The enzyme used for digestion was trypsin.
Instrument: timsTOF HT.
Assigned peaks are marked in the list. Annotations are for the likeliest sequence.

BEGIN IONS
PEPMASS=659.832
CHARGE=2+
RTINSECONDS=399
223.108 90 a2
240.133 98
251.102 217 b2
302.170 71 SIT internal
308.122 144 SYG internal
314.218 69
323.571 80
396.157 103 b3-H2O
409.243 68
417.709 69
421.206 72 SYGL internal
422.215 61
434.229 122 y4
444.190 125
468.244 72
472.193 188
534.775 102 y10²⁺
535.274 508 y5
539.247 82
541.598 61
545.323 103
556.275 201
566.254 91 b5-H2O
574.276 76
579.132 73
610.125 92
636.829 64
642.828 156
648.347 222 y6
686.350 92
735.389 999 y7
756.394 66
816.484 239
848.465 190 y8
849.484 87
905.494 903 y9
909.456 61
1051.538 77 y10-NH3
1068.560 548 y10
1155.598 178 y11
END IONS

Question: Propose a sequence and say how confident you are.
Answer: YSYGLSITSAEK, 99%

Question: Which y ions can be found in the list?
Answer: y4, y5, y6, y7, y8, y9, y10 and y11.

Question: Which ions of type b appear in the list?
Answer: b2.

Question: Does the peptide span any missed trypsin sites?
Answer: No missed sites.